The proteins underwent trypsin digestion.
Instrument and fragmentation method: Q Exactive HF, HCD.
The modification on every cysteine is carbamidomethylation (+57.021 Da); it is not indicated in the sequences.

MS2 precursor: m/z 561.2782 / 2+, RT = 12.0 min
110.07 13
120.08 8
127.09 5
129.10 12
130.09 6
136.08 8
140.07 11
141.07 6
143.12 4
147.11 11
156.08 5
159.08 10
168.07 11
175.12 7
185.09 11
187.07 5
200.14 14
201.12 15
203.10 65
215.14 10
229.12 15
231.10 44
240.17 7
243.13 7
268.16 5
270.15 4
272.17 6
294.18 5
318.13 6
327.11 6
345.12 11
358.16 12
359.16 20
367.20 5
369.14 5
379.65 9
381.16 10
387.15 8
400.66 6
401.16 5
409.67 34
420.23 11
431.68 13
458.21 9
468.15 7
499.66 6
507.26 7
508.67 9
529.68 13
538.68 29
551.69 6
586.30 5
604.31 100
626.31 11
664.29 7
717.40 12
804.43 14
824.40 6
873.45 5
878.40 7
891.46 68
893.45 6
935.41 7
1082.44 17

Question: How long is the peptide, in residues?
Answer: A total of 10 residues.

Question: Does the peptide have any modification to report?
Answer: No, nothing to report.

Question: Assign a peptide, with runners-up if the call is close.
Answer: TESSLPSCLK
Match confidence: confident, 99%
Other candidates: none

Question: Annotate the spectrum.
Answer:
- y1, 147.11
- y3, 420.23
- y4, 507.26
- y5, 604.31
- y6, 717.40
- y7, 804.43
- y8, 891.46
- b2, 231.10
- b3, 318.13
- y1-H2O, 129.10
- y1-NH3, 130.09
- y5-H2O, 586.30
- y8-H2O, 873.45
- b4-H2O, 387.15
- a2, 203.10
- PS internal, 185.09
- SL internal, 201.12
- PSC-H2O internal, 327.11
- PSC internal, 345.12
- LPSC internal, 458.21

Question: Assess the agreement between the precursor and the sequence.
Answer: Theory gives m/z 561.2790; the error is then -1.4 ppm.

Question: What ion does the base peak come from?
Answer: m/z 604.31 is assigned as y5, that is, the last 5 residues (PSCLK), charge 1+.